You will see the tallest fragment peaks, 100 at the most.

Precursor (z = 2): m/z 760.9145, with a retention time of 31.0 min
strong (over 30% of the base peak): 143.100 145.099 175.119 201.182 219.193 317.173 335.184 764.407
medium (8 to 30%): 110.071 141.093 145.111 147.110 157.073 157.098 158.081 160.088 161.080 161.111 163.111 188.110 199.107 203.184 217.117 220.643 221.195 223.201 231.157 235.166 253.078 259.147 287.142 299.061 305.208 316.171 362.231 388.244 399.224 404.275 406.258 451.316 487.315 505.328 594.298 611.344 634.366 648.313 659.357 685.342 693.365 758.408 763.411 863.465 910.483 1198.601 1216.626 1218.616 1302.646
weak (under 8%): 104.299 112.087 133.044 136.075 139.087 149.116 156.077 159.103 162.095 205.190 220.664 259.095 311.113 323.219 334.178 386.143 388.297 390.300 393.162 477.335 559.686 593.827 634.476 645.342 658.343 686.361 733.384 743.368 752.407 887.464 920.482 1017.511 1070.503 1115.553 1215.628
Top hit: (+304.21)-TVEEFC(+57.02)K(+304.21)
Assignment confidence: very likely, 90%
PTMs: an iTRAQ 8-plex tag on the N-terminus, carbamidomethylation on C6 and an iTRAQ 8-plex tag on K7; Mass error: -1.4 ppm; Bonds covered: 6 of 6; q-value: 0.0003; From protein: Ubiquitin thioesterase (C7M84_016260, A0A3R7PGG4); Order taken from the database: none
Peak annotations:
451.316	y1 +K(+304.21)
611.344	y2 +C(+57.02)
758.408	y3 +F
887.464	y4 +E
1115.553	y6 +VE
406.258	b1 +(+304.21)-T
505.328	b2 +V
634.366	b3 +E
763.411	b4 +E
910.483	b5 +F
1070.503	b6 +C(+57.02)
487.315	b2-H2O
477.335	a2
752.407	p-NH3^2
133.044	C(cam) immonium
305.208	intact tag

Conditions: The sample is from Penaeus vannamei. Sample details: material: hepatopancreas; treatment: white spot syndrome virus infection; time: 12 h post infection. Enzyme: trypsin. Acquired on Q Exactive HF.